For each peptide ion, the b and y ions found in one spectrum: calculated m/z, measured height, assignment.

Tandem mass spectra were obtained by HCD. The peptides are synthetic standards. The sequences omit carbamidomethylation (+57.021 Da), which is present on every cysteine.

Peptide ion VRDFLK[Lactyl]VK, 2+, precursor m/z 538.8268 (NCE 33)
```text
831.472(1.000) b6,
147.113(0.586) y1,
631.356(0.445) b5,
930.541(0.417) b7,
246.181(0.321) y2,
416.240(0.145) b6++,
446.297(0.125) y3,
821.477(0.122) y6,
371.204(0.091) b3,
518.272(0.077) b4,
256.177(0.060) b2,
706.450(0.048) y5,
559.381(0.025) y4
```

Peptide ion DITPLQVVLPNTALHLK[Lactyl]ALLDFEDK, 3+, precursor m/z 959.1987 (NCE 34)
```text
949.007(1.000) y16++,
229.118(0.970) b2,
147.113(0.890) y1,
330.166(0.879) b3,
538.251(0.785) y4,
950.483(0.680) y8,
262.140(0.634) y2,
879.446(0.614) y7,
1897.007(0.525) y16,
653.278(0.521) y5,
1150.599(0.445) y9,
1263.683(0.418) y10,
1513.826(0.393) y12,
1055.083(0.328) y18++,
1400.742(0.299) y11
```

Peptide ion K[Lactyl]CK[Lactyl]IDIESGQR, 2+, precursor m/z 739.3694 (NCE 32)
```text
175.119(1.000) y1,
917.469(0.925) y8,
804.385(0.848) y7,
576.274(0.652) y5,
1117.585(0.583) y9,
689.358(0.480) y6,
447.231(0.349) y4,
360.199(0.215) y3,
588.284(0.098) b9++,
303.178(0.079) y2,
1118.540(0.076) b8,
789.381(0.075) b5,
674.354(0.055) b4,
561.270(0.046) b3
```

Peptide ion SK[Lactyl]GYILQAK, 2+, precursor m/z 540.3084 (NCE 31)
```text
792.461(1.000) y7,
288.155(0.447) b2,
147.113(0.274) y1,
572.377(0.211) y5,
345.177(0.203) b3,
459.293(0.171) y4,
218.150(0.155) y2,
346.208(0.141) y3,
735.440(0.122) y6,
311.166(0.083) b5++,
508.240(0.059) b4,
496.792(0.046) y8++,
467.256(0.023) b8++,
367.708(0.012) b6++,
933.504(0.009) b8,
368.224(0.008) y6++,
992.578(0.005) y8,
230.150(0.004) y4++
```

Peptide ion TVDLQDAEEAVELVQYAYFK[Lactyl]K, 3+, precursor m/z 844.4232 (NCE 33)
```text
891.461(1.000) y6,
657.361(0.967) y4,
494.297(0.923) y3,
347.229(0.868) y2,
728.398(0.791) y5,
1019.520(0.754) y7,
1118.588(0.668) y8,
201.123(0.583) b2,
1072.479(0.559) b10,
316.150(0.549) b3,
147.113(0.345) y1,
1001.442(0.268) b9,
1360.715(0.254) y10,
1300.590(0.226) b12,
1231.672(0.224) y9,
1171.548(0.190) b11,
557.293(0.169) b5,
429.234(0.147) b4,
672.320(0.099) b6,
1459.783(0.085) y11,
743.357(0.074) b7,
329.184(0.050) y4++,
930.475(0.049) y15++,
510.263(0.049) y7++
```

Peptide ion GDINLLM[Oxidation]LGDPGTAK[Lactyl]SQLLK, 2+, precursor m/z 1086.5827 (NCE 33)
```text
1114.647(1.000) y10,
1286.695(0.258) y12,
513.267(0.169) b5,
400.183(0.149) b4,
1399.779(0.145) y13,
588.372(0.142) y5,
788.488(0.095) y6,
286.140(0.090) b3,
1546.815(0.088) y14,
1229.674(0.077) y11,
859.525(0.071) y7,
773.386(0.067) b7,
626.351(0.061) b6,
1659.899(0.046) y15,
501.340(0.041) y4,
260.197(0.040) y2,
147.113(0.037) y1,
1017.594(0.037) y9,
373.281(0.034) y3,
960.572(0.034) y8,
886.470(0.028) b8,
557.827(0.011) y10++,
1058.519(0.010) b10,
943.492(0.008) b9,
173.056(0.008) b2,
1772.983(0.006) y16
```

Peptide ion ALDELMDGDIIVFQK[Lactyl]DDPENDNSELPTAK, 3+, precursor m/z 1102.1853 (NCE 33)
```text
416.250(1.000) y4,
1314.617(0.350) y12,
960.398(0.222) b9,
429.198(0.182) b4,
529.334(0.175) y5,
300.155(0.127) b3,
218.150(0.125) y2,
1088.522(0.104) y10,
319.198(0.100) y3,
657.812(0.098) y12++,
542.282(0.094) b5,
1073.482(0.090) b10,
859.452(0.085) y8,
745.409(0.085) y7,
1544.671(0.085) y14,
974.479(0.083) y9,
147.113(0.077) y1,
1429.644(0.071) y13,
673.323(0.070) b6,
1316.617(0.066) y23++,
788.349(0.060) b7,
1217.564(0.054) y11,
185.128(0.052) b2,
658.377(0.052) y6,
1186.566(0.045) b11,
1744.787(0.035) y15,
845.371(0.026) b8,
1010.461(0.023) y17++,
1285.634(0.021) b12
```

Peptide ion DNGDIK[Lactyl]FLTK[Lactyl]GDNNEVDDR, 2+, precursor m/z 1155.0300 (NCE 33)
```text
175.119(1.000) y1,
290.146(0.781) y2,
287.099(0.492) b3,
1033.418(0.476) y9,
402.126(0.409) b4,
862.394(0.407) b7,
405.173(0.390) y3,
1448.690(0.388) b12,
1334.582(0.266) y11,
861.370(0.248) y7,
1233.534(0.220) y10,
230.077(0.179) b2,
515.210(0.172) b5
```

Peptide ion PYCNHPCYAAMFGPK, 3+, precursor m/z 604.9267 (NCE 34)
```text
1141.517(1.000) y10,
301.187(0.556) y3,
884.433(0.530) y8,
858.360(0.476) y14++,
1044.464(0.452) y9,
244.166(0.444) y2,
448.255(0.383) y4,
721.370(0.344) y7,
672.256(0.291) b5,
571.262(0.290) y10++,
650.333(0.268) y6,
776.828(0.246) y13++,
421.154(0.218) b3,
579.296(0.184) y5,
147.113(0.177) y1,
261.123(0.164) b2,
535.197(0.137) b4,
617.742(0.082) b10++,
582.224(0.075) b9++,
639.792(0.074) y11++,
1234.477(0.070) b10,
465.173(0.064) b7++,
769.309(0.060) b6,
696.813(0.048) y12++,
546.705(0.047) b8++,
336.632(0.047) b5++,
1278.576(0.046) y11,
1365.517(0.032) b11,
1392.619(0.029) y12,
1163.440(0.024) b9,
522.736(0.024) y9++,
929.339(0.018) b7,
442.720(0.012) y8++
```